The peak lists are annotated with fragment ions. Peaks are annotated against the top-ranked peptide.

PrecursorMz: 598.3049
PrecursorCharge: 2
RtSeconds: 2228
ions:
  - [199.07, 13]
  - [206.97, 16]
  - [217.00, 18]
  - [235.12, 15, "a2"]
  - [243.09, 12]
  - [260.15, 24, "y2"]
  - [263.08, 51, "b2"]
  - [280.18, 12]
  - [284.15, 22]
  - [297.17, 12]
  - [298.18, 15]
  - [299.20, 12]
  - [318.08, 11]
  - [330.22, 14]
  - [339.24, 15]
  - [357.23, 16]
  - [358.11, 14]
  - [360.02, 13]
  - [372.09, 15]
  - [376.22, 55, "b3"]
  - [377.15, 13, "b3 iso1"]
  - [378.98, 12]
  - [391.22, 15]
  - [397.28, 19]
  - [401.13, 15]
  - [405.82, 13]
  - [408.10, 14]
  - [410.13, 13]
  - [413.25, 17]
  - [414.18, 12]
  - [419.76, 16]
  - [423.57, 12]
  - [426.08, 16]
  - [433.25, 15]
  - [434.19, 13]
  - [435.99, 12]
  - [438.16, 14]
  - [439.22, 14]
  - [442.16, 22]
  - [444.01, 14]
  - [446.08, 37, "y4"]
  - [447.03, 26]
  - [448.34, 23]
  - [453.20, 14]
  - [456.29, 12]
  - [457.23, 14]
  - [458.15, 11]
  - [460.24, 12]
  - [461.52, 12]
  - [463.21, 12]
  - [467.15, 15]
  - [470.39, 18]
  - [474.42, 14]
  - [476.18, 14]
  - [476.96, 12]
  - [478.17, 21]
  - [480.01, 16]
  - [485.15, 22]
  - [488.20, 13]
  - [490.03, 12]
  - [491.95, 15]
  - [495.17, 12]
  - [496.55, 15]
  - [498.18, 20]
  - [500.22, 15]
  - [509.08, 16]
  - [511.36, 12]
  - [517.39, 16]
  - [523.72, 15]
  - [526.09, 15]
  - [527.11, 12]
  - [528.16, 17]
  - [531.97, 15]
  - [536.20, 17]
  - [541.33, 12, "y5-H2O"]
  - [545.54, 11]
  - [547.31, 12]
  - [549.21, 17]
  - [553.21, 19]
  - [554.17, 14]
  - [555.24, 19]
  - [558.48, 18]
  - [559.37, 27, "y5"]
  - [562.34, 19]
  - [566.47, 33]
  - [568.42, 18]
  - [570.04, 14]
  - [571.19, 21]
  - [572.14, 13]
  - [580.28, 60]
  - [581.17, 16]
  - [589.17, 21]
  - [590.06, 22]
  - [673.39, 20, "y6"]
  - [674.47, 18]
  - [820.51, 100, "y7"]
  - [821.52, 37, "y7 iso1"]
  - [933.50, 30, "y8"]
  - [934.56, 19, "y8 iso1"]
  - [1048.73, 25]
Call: M[+15.9949]DIFNIGEIK
Match confidence: firm, 99%
Other possibilities: -
Elemental formula: C53H86N12O17S
Calculated mass: 1194.5955 Da
Explained intensity: 24%
Bond coverage: 6 of 9
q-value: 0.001
Precursor neutral mass: 1194.595 Da

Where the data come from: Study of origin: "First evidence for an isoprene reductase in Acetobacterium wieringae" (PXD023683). The sample: organism: enrichment culture (Acetobacterium wieringae and Comamonas sp.); material: cells; medium: H2/bicarbonate minimal medium; treatment: isoprene; time: 10 days. The proteins were cleaved with trypsin. Note that the data were acquired on Orbitrap Fusion Lumos with HCD fragmentation. MS2 resolution: low (0.5 m/z tolerance).